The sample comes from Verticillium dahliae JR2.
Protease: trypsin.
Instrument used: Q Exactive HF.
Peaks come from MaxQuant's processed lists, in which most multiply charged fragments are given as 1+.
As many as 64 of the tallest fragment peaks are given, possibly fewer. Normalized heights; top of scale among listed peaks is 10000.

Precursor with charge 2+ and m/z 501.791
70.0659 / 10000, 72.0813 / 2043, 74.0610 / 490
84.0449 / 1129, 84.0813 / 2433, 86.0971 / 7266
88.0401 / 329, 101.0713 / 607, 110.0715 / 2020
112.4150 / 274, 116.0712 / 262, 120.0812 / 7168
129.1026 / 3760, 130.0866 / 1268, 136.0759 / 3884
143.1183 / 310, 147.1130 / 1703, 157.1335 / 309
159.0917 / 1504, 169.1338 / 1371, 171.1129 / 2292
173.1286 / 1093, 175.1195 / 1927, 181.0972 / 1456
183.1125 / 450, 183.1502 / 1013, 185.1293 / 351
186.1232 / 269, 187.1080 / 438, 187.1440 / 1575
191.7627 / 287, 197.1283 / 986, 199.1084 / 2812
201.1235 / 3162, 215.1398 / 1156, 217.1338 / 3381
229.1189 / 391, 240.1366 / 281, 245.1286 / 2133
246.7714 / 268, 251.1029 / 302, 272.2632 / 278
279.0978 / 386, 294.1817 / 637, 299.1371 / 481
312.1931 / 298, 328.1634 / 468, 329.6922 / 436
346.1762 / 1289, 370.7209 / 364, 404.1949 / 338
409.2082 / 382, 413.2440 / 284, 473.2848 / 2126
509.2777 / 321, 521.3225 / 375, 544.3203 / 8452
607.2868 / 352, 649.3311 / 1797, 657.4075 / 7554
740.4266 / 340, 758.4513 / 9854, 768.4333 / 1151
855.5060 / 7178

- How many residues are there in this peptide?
  The peptide is 9 residues long.

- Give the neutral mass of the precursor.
  The m/z less the proton mass (1.00728), all multiplied by 2, is 1001.567 Da.

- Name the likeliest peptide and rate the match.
  FPTLAANIR [almost certain]

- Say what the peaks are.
  70.0659 immonium P, 74.0610 immonium T, 86.0971 immonium L/I, 120.0812 immonium F, 157.1335 internal LA-CO, 171.1129 internal PT-CO, 175.1195 y1, 181.0972 internal PT-H2O, 185.1293 internal LA, 187.1440 internal TL-CO, 197.1283 internal TL-H2O, 199.1084 internal PT, 215.1398 internal TL, 217.1338 a2, 245.1286 b2, 294.1817 internal PTL-H2O, 312.1931 internal PTL, 328.1634 b3-H2O, 346.1762 b3, 370.7209 y7-H2O(2+), 473.2848 y4, 544.3203 y5, 657.4075 y6, 758.4513 y7, 855.5060 y8